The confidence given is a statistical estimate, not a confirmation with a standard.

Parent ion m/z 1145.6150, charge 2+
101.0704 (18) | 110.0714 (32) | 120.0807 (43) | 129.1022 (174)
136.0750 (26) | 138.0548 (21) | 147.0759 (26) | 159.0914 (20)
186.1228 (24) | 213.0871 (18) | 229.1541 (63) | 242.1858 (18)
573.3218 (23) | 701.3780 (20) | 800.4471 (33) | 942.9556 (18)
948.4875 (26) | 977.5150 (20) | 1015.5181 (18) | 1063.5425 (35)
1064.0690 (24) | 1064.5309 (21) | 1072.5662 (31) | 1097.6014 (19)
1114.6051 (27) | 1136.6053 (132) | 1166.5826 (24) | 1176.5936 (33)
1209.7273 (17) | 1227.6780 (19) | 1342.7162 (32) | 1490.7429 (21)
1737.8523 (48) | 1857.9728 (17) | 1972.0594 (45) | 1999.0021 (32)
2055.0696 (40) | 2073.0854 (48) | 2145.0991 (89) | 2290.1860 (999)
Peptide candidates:
#1 ETLKTQVQSVIDKASETLTAQ, 90%
Calculated mass: 2289.2064 Da; Matched intensity: 71%; Bonds covered: 10 of 20; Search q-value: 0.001; From protein: Apolipoprotein A-I (Apoa1, Q00623); Position in protein: 244-264; Protein's organism: Mus musculus; Observed mass: 2289.215 Da; Stretches of unproven order: E1-T5, Q8-S9, K13-L18
Assignments: 101.0704 -> Imm-Q, 147.0759 -> y1, 213.0871 -> b2-H2O, 573.3218 -> b5, 701.3780 -> b6, 800.4471 -> b7, 948.4875 -> y9, 977.5150 -> b18-H2O++, 1015.5181 -> b9, 1063.5425 -> y10, 1064.0690 -> b20-NH3++, 1072.5662 -> b20++, 1097.6014 -> b10-NH3, 1114.6051 -> b10, 1136.6053 -> parent-H2O++, 1176.5936 -> y11, 1227.6780 -> b11, 1342.7162 -> b12, 1490.7429 -> y14, 1972.0594 -> b18, 2055.0696 -> b19-H2O, 2073.0854 -> b19, 2290.1860 -> parent

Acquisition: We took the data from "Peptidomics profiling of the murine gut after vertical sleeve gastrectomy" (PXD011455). Taxon: Mus musculus. The experiment did not involve protease digestion of the sample. The mass spectrometer used for acquisition was Q Exactive.